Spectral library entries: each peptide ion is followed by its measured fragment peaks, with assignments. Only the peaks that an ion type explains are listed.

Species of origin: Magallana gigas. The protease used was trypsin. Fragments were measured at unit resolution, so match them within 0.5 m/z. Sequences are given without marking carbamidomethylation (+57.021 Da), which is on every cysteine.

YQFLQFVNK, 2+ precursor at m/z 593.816
picco 292.2: 33 <b2>
picco 439.3: 9 <b3>
picco 507.3: 16 <y4>
picco 552.3: 10 <b4>
picco 585.1: 30 <prec-H2O^2+>
picco 635.3: 20 <y5>
picco 748.4: 22 <y6>
picco 749.5: 9 <y6 isotope>
picco 895.5: 100 <y7>
picco 896.5: 31 <y7 isotope>
Assignment confidence: near certain, 99%

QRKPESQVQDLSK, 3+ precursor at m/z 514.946
picco 234.2: 10 <y2>
picco 347.3: 43 <y3>
picco 462.0: 23 <y4>
picco 509.2: 64 <prec-H2O^3+>
picco 590.1: 100 <y5>
picco 591.0: 31 <y5 isotope>
picco 599.0: 69 <b10^2+>
picco 655.3: 10 <b11^2+>
picco 699.0: 18 <b12^2+ or y12-H2O^2+>
picco 904.5: 10 <y8>
Assignment confidence: near certain, 99%